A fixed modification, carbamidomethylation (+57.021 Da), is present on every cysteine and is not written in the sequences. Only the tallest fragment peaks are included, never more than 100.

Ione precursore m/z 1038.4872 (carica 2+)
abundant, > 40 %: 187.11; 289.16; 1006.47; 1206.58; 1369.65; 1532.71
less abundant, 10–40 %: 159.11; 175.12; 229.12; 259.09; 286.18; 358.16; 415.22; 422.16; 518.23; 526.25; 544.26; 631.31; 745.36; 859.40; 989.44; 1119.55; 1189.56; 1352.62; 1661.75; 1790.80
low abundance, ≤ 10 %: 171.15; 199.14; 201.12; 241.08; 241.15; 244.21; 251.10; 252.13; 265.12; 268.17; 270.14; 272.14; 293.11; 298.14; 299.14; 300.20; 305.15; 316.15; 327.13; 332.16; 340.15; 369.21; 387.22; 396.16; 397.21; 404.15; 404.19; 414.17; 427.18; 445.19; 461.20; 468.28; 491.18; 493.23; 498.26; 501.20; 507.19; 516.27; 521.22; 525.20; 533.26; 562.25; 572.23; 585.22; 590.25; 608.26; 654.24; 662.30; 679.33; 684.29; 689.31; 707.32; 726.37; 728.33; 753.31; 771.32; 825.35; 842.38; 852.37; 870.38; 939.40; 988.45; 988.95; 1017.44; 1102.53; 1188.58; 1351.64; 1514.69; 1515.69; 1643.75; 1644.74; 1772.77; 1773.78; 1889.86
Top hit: SVVEEYYSIFNNLNDNR
Posterior probability: 0.99
Chemical formula: C91H134N24O32; Monoisotopic mass: 2074.9596 Da; Intensity explained: 90%; Cleavages seen: 15 of 16; Species: Entamoeba histolytica; Neutral mass: 2074.960 Da; Order not shown by the fragments: S1-V2
What each peak is:
a2: 159.11
int(VV-CO): 171.15
y1: 175.12
b2: 187.11
int(VV): 199.14
int(SI): 201.12
int(VE): 229.12
int(EE-H2O): 241.08
int(YS): 251.10
int(EE): 259.09
int(EY-CO): 265.12
b3-H2O: 268.17
y2-NH3: 272.14
b3: 286.18
y2: 289.16
int(EY): 293.11
int(YY-CO): 299.14
int(YY): 327.13
int(VEE-H2O): 340.15
int(VEE): 358.16
a4: 387.22
int(YYS-H2O): 396.16
b4-H2O: 397.21
int(EEY-H2O): 404.15
y3: 404.19
int(YYS): 414.17
b4: 415.22
int(EEY): 422.16
y4-NH3: 501.20
a5: 516.27
y4: 518.23
int(VEEY): 521.22
b5-H2O: 526.25
b5: 544.26
int(EEYY): 585.22
y5: 631.31
a6: 679.33
b6-H2O: 689.31
b6: 707.32
y6-NH3: 728.33
y6: 745.36
y7-NH3: 842.38
b7-H2O: 852.37
y7: 859.40
b7: 870.38
b8-H2O: 939.40
y8-H2O: 988.45
y8-NH3: 989.44
y8: 1006.47
y9-NH3: 1102.53
y9: 1119.55
y10-H2O: 1188.58
y10-NH3: 1189.56
y10: 1206.58
y11-H2O: 1351.64
y11-NH3: 1352.62
y11: 1369.65
y12-H2O: 1514.69
y12-NH3: 1515.69
y12: 1532.71
y13-H2O: 1643.75
y13-NH3: 1644.74
y13: 1661.75
y14-NH3: 1773.78
y14: 1790.80
y15: 1889.86

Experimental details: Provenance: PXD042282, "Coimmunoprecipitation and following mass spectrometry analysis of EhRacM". The sample under study is from Entamoeba histolytica HM-1:IMSS. The sample: strain: HM-1:IMSS; material: trophozoites; genotype: empty vector (pEhEx-HA mock); treatment: DSP crosslinking; medium: BIS medium; extract: anti-HA co-immunoprecipitation eluate. Digest: trypsin. The mass spectrometer used for acquisition was Orbitrap Fusion Lumos.